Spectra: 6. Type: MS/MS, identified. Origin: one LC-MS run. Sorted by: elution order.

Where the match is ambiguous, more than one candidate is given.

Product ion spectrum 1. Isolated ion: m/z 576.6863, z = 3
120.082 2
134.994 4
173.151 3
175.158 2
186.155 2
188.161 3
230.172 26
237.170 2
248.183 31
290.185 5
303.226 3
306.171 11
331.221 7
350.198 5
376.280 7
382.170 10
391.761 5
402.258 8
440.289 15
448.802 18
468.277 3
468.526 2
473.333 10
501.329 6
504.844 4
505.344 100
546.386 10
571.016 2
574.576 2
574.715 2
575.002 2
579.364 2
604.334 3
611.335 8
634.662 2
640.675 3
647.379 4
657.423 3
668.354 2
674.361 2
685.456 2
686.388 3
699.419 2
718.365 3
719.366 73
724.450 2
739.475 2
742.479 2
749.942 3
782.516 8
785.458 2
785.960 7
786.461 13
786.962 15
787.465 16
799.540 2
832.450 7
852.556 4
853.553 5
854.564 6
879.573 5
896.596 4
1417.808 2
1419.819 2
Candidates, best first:
#1 (tmt)-TAVCDIPPRGLK(tmt) (near certain, 99%)
Precursor mass error: +11.6 ppm
Peak identities:
- y7 2+, 505.344
- b5, 719.366
- tag ion, 230.172
- y6 2+, 448.802
- y6-NH3 2+, 440.289
- y3, 546.386
- a3, 473.333
- y5-NH3, 782.516
- b2, 402.258
- b10-H2O 2+, 611.335
- y1, 376.280
- b6, 832.450
- b1, 331.221
- b3, 501.329
- y5-NH3 2+, 391.761
- y6-NH3, 879.573
- y6, 896.596
- b4, 604.334
- a1, 303.226
- y11 2+, 699.419
- y4-NH3, 685.456
- y5, 799.540

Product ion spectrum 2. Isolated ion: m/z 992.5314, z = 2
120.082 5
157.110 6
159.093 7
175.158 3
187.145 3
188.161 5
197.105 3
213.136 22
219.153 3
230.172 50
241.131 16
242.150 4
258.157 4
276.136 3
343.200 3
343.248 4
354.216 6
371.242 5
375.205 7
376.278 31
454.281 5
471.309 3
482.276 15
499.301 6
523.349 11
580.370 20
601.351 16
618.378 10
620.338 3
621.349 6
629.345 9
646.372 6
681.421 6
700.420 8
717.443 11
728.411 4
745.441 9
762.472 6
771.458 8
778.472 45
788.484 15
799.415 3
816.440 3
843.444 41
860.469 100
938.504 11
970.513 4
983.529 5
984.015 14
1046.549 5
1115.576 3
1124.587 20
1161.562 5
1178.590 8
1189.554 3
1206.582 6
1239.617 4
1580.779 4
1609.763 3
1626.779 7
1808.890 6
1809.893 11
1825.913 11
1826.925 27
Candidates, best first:
#1 RTIQFVDWC(cam)PTGFK(tmt) (near certain, 99%)
Precursor mass error: +12.2 ppm
Peak identities:
- b7, 860.469
- tag ion, 230.172
- y5, 778.472
- b7-NH3, 843.444
- y1, 376.278
- y3, 580.370
- y7, 1124.587
- b2-NH3, 241.131
- b4-NH3, 482.276
- parent-NH3 2+, 984.015
- y2, 523.349
- a6, 717.443
- y6, 938.504
- a5, 618.378
- b5-NH3, 629.345
- b6, 745.441
- a9, 1178.590
- Imm-W, 159.093
- internal-QFV, 375.205
- y4, 681.421
- b4, 499.301
- b9, 1206.582
- b5, 646.372
- b3-NH3, 354.216
- b3, 371.242
- Imm-F, 120.082
- parent-H2O 2+, 983.529
- b8, 1046.549
- b6-NH3, 728.411
- y8, 1239.617
- b2, 258.157
- internal-IQ, 242.150
- a3, 343.248
- internal-TIQ, 343.200
- b9-NH3, 1189.554
- internal-QF, 276.136
- a4, 471.309

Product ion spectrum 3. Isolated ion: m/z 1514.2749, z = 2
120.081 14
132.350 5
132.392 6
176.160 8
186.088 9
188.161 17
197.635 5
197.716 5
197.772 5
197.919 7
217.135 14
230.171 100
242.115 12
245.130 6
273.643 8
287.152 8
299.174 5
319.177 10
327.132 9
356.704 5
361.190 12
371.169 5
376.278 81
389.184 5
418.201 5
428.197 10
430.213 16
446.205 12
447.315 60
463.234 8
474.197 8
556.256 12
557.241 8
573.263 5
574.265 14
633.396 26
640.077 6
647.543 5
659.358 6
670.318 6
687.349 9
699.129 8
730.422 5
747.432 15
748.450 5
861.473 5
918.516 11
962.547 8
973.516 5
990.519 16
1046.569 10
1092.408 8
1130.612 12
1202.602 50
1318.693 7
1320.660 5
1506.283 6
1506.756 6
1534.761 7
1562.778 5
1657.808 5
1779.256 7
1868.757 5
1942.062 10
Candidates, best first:
#1 SGPFGQIFRPDNFVFGQSGAGNNWAK(tmt) (near certain, 99%)
Precursor mass error: +12.0 ppm
Peak identities:
- tag ion, 230.171
- y1, 376.278
- y2, 447.315
- b11, 1202.602
- y3, 633.396
- b9, 990.519
- internal-PFGQ, 430.213
- y4, 747.432
- internal-PF-CO, 217.135
- b6, 574.265
- Imm-F, 120.081
- a4, 361.190
- b6-H2O, 556.256
- b5, 446.205
- b3, 242.115
- y8, 1046.569
- b5-H2O, 428.197
- b7, 687.349
- internal-PDN, 327.132
- internal-GQ, 186.088
- b6-NH3, 557.241
- internal-PDNF, 474.197
- b7-NH3, 670.318
- internal-PF, 245.130
- a7, 659.358
- b4-H2O, 371.169
- b4, 389.184
- internal-GQI, 299.174
- b14, 1562.778

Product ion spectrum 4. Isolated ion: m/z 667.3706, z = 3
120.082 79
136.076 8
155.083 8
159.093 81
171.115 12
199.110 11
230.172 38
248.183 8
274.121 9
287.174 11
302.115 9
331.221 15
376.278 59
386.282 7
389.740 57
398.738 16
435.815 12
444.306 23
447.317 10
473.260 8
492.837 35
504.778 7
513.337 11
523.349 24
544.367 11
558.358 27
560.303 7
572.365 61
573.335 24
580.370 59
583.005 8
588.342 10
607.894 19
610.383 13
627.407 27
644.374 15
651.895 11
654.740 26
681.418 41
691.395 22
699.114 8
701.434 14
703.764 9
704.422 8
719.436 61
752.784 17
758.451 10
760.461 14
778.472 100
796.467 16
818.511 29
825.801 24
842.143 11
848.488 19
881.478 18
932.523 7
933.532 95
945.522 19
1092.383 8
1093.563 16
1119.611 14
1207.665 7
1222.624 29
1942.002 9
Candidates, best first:
#1 (tmt)-TIQFVDWCPTGFK(tmt) (near certain, 99%)
Precursor mass error: +12.8 ppm
Peak identities:
- y5, 778.472
- b6, 933.532
- Imm-W, 159.093
- Imm-F, 120.082
- b4, 719.436
- b3, 572.365
- y3, 580.370
- y1, 376.278
- y5 2+, 389.740
- y4, 681.418
- tag ion, 230.172
- b5, 818.511
- b8, 1222.624
- y2, 523.349
- b2, 444.306
- y6, 881.478
- b1, 331.221
- b7, 1119.611
- y5-H2O, 760.461
- internal-PT-CO, 171.115
- internal-PT, 199.110
- a3, 544.367
- internal-DW, 302.115
- internal-DW-CO, 274.121

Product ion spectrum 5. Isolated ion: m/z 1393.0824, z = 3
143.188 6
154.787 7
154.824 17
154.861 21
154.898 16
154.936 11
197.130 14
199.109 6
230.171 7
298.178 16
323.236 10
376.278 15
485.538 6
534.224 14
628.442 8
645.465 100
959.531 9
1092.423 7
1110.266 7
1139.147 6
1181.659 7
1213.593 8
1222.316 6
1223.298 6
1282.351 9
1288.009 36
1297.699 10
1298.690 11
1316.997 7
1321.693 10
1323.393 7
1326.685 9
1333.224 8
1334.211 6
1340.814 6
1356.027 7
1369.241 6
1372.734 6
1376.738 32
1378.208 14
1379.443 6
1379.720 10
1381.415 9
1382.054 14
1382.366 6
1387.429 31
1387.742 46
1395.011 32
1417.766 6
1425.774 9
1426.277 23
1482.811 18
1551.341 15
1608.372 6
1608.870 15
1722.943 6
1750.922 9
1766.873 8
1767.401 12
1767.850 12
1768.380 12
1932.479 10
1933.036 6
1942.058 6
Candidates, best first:
#1 LTTPTYGDLNHLVSATMSGVTTC(cam)LRFPGQLNADLRK(tmt) (very likely, 90%)
Precursor mass error: +14.1 ppm
Peak identities:
- y3, 645.465
- y33 3+, 1288.009
- y23 2+, 1376.738
- y24 2+, 1426.277
- y25 2+, 1482.811
- b3-H2O, 298.178
- y27 2+ iso1, 1608.870
- y26 2+, 1551.341
- y1, 376.278
- b2-H2O, 197.130
- internal-PTYGD, 534.224
- a12, 1298.690
- y21 2+, 1297.699
- y3 2+, 323.236
- y34 3+, 1321.693
- b12, 1326.685
- y30 2+, 1750.922
- b11, 1213.593
- y3-NH3, 628.442
- y22 2+, 1333.224
- b33 2+, 1766.873
- tag ion, 230.171
- y19 2+, 1181.659
- y24-NH3 2+, 1417.766
- y27 2+, 1608.372

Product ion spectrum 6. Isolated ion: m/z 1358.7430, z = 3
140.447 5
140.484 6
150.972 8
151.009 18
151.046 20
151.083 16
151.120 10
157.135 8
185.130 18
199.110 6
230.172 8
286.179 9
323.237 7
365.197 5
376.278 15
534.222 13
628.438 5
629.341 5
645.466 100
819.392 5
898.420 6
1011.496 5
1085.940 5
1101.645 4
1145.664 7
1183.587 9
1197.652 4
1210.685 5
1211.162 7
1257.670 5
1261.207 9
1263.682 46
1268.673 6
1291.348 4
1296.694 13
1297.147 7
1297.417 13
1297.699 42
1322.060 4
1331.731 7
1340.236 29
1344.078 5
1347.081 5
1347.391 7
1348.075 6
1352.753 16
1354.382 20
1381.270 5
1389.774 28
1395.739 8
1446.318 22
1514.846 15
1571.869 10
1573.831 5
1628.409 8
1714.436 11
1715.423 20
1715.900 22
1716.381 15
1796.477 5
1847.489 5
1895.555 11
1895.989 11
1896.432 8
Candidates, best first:
#1 LATPTYGDLNHLVSATMSGVTTSLRFPGQLNADLRK(tmt) (very likely, 90%)
Precursor mass error: +12.3 ppm
Peak identities:
- y3, 645.466
- y33 3+, 1263.682
- y23 2+, 1340.236
- y24 2+, 1389.774
- y25 2+, 1446.318
- b2, 185.130
- y26 2+, 1514.846
- y1, 376.278
- internal-PTYGD, 534.222
- y30 2+, 1714.436
- y27 2+, 1571.869
- b3, 286.179
- y21 2+, 1261.207
- b11, 1183.587
- b13, 1395.739
- a2, 157.135
- tag ion, 230.172
- y28 2+, 1628.409
- y23-NH3 2+, 1331.731
- y3 2+, 323.237
- internal-TP, 199.110
- y24-NH3 2+, 1381.270
- y3-NH3, 628.438
- b6-H2O, 629.341
- y20 2+, 1210.685
- b8, 819.392
- internal-LNH, 365.197
- y18 2+, 1101.645

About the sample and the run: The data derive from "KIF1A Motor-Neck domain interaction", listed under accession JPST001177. The origin of the sample is Sus scrofa. Proteolytic enzyme: trypsin. Instrument: LTQ Orbitrap Velos, HCD.